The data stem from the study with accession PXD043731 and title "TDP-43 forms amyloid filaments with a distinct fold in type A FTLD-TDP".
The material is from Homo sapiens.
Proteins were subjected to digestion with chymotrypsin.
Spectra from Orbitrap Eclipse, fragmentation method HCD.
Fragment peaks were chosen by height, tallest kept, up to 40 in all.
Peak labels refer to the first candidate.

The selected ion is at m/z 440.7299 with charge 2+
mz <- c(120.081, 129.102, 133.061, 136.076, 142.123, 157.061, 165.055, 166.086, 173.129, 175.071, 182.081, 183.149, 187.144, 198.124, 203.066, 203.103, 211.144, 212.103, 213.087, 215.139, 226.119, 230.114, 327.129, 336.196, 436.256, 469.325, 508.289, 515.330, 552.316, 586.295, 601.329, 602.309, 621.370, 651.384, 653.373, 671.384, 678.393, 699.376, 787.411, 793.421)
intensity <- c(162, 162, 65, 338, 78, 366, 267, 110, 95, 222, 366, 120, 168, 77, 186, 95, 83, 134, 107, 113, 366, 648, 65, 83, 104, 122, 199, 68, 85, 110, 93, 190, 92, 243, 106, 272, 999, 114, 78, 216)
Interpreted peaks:
182.081,y1
508.289,y4
621.370,y5
678.393,y6
793.421,y7
203.066,b2
586.295,b6
699.376,b7
175.071,a2
671.384,a7
136.076,immonium Y
Top candidate: SDGLRGLY
Match confidence: uncertain
Also possible: SDGIRGLY [uncertain]